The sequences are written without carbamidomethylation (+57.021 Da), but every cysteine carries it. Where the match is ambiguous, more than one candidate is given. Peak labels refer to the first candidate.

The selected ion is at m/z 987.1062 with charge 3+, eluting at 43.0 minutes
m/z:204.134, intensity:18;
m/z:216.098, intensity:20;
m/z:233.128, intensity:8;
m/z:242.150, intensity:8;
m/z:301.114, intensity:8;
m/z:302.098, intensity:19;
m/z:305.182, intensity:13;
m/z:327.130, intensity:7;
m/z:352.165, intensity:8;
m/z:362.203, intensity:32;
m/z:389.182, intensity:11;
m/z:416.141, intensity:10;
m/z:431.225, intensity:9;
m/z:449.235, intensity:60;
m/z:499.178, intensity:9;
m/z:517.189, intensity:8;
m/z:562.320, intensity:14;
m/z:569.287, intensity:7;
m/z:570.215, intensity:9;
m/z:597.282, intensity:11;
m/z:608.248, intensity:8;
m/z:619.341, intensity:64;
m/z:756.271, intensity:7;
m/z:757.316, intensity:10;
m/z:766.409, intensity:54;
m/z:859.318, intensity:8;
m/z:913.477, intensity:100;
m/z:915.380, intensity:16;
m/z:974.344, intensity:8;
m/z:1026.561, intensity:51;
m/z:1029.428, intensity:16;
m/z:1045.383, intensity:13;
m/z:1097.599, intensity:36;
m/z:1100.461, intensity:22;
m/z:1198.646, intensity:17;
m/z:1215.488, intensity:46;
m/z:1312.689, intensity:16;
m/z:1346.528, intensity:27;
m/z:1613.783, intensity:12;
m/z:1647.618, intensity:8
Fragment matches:
- 204.13: y2
- 305.18: y3
- 362.20: y4
- 449.24: y5
- 562.32: y6
- 619.34: y7
- 766.41: y8
- 913.48: y9
- 1026.56: y10
- 1097.60: y11
- 1198.65: y12
- 1312.69: y13
- 1613.78: y16
- 242.15: b3
- 597.28: b6
- 757.32: b7
- 915.38: b9
- 1029.43: b10
- 1100.46: b11
- 1215.49: b12
- 608.25: b12^2
- 1346.53: b13
- 1647.62: b16
- 431.23: y5-18
- 569.29: a6
- 216.10: int. NT
- 301.11: int. NAD
- 302.10: int. N(deam)GE
- 352.17: int. FFG
- 416.14: int. N(deam)GEN
Leading candidate: GIASMHCSANADMN(deam)GENTAIFFGLSGTGK
Probability correct: 0.95
Modifications: deamidation on N14
Chemical formula: C123H191N35O44S3
Precursor mass error: +0.7 ppm
Share of listed intensity explained: 89%
Backbone bonds with an ion: 20 of 28
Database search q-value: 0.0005
Protein match: Phosphoenolpyruvate carboxykinase (ATP) (pckA, C7GDF5)
Residues: 220-248
Species: Roseburia intestinalis
Precursor neutral mass: 2958.297 Da
Order not shown by the fragments: G1-A3, S4-H6, S8-A9, N14-E16, G28-K29

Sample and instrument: The sample was prepared from Roseburia intestinalis L1-82. Recorded for this sample: strain: L1-82; genome: PRJNA30005; medium: YCFA with 0.5% glucose; time: mid-exponential phase. The digesting enzyme was trypsin. Data were collected with HCD fragmentation on Q Exactive.